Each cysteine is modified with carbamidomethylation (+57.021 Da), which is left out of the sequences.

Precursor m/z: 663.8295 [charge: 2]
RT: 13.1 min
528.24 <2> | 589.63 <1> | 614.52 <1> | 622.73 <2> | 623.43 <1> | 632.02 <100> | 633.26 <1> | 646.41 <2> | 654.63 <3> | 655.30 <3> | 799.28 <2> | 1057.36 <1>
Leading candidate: LREEVSM(+15.99)QYR (60%) or anything else (40%)
Assignments:
ion	m/z
parent-H2O 2+	654.63

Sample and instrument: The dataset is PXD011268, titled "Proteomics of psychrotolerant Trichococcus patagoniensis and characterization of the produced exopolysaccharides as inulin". This one is from Trichococcus patagoniensis. Sample details: strain: DSM 18806T; material: cells; treatment: growth at 30 °C; extract: French press lysate, in-gel tryptic digest; fraction: gel slice a. The digesting enzyme was trypsin. Acquisition: CID on LTQ Orbitrap. Expect fragment mass errors of up to 0.5 m/z.